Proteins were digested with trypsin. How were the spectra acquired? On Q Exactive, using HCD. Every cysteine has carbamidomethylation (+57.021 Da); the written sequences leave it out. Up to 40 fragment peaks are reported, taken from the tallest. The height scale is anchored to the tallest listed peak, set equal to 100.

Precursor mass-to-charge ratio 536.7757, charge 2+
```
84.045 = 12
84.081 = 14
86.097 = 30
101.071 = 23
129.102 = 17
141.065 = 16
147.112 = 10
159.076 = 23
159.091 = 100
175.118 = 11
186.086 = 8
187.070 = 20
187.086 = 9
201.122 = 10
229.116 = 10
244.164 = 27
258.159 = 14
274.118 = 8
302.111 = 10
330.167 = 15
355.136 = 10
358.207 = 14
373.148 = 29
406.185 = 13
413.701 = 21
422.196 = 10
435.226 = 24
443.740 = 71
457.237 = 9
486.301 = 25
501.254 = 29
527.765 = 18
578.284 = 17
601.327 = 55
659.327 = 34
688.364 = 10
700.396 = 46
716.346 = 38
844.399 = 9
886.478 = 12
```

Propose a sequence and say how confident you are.
  ADWVDKNPK | 99%

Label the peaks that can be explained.
imm K-NH3 84.081, y1-H2O 129.102, y1 147.112, a2 159.076, imm W 159.091, b2 187.070, y2 244.164, int DW-CO 274.118, int DW 302.111, b3-H2O 355.136, y3 358.207, b3 373.148, b7-H2O^2+ 406.185, y7-NH3^2+ 435.226, y7^2+ 443.740, int VDKN 457.237, y4 486.301, y8^2+ 501.254, p-H2O^2+ 527.765, y5 601.327, y6 700.396, y7 886.478

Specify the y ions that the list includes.
y1, y2, y3, y4, y5, y6, y7 and y8.

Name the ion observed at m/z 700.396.
m/z 700.396 is y6: the last 6 residues (VDKNPK), charge 1+.

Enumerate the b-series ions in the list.
b2 and b3.